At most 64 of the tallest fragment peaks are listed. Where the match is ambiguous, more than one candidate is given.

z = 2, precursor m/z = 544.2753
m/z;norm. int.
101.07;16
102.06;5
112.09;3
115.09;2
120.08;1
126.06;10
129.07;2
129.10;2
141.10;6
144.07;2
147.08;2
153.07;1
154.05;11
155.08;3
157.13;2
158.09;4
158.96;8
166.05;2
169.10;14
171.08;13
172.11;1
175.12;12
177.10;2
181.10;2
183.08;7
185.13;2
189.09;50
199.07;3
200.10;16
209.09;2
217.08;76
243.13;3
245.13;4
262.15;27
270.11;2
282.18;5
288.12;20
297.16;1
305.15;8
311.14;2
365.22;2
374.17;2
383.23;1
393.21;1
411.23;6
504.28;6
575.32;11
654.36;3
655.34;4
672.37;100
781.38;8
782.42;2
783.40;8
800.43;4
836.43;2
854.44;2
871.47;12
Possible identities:
- SEAQPALESR (prob. 0.99)
PTMs: none | Molecular formula: C44H74N14O18 | Monoisotopic mass: 1086.5306 Da | Error: +5.0 ppm | Explained intensity: 82% | Backbone bonds with an ion: 7 of 9 | Protein match: Caveolae associated protein 3 (CAVIN3, F7DT73) | Location: 215-224 | Organism: Equus caballus | Observed mass: 1086.536 Da
Marked peaks: 672.37 y6, 217.08 b2, 189.09 a2, 262.15 y2, 288.12 b3, 101.07 immonium Q, 200.10 internal AQ, 169.10 internal PA, 175.12 y1, 871.47 y8, 575.32 y5, 783.40 y7-NH3, 411.23 internal PALE, 141.10 internal PA-CO, 504.28 y4, 102.06 immonium E, 282.18 internal PAL, 245.13 y2-NH3, 800.43 y7, 655.34 y6-NH3, 158.09 y1-NH3, 654.36 y6-H2O, 112.09 immonium R-NH3, 199.07 b2-H2O, 243.13 internal LE, 270.11 b3-H2O, 157.13 internal AL-CO, 782.42 y7-H2O, 854.44 y8-NH3, 374.17 y3-NH3, 185.13 internal AL, 297.16 internal AQP, 172.11 internal AQ-CO

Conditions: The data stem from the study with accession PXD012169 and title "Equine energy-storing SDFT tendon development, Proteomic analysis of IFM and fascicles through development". organism=Equus caballus. Sample conditions: material: superficial digital flexor tendon interfascicular matrix. Digest: trypsin. Spectra from Q Exactive.